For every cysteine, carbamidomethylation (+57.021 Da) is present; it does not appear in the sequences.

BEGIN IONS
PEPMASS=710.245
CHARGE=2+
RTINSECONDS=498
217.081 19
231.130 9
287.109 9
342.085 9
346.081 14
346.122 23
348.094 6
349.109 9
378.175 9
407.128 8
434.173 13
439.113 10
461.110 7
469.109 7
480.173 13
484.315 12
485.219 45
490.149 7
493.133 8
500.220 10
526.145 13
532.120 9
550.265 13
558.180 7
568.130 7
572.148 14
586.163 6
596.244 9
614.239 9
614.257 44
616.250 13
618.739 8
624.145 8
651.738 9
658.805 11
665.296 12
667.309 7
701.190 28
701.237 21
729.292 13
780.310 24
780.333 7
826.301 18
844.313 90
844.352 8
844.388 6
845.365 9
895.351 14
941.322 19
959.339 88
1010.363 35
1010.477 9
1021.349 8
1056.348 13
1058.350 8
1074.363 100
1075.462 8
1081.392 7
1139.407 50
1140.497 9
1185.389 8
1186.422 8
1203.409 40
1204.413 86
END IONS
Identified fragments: b2 217.08, b3 346.12, y7^2+ 480.17, y3 485.22, y4-18 596.24, y4 614.26, precursor-18^2+ 701.24, y5 729.29, y6-64 780.31, y6-18 826.30, y6 844.31, y7-18 941.32, y7 959.34, y8-64 1010.36, y8-18 1056.35, y8 1074.36, y9-64 1139.41, y9-18 1185.39, y9 1203.41
Matches:
1) SEEDDDDEYM(ox)R 0.99
Modified residues: oxidation on M10 | Calculated mass: 1418.4780 Da | Explained intensity: 57% | Neutral mass: 1418.475 Da

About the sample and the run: Digestion: trypsin. Spectrometer: timsTOF Pro.